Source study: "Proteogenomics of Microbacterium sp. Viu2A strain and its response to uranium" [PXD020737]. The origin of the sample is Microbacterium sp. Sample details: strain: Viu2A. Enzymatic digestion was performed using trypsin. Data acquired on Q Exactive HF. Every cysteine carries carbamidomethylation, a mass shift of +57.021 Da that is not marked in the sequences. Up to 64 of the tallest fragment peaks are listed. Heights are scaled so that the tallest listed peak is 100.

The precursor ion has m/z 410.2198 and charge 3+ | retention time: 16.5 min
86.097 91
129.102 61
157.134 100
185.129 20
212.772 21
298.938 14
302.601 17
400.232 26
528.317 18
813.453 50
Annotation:
mz,ion
400.232,y3 +PQR
528.317,y4 +K
813.453,y7 +GEV
185.129,b2 +AI
157.134,a2
86.097,imm(L/I)
Putative peptide: AIACGEVKPQR
P(correct): 90%
Mods: only the fixed ones
Intensity explained: 73%
Backbone bonds with an ion: 4 of 10
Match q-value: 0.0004
Order taken from the database: A1-I2, A3-C4, G5-V7, P9-R11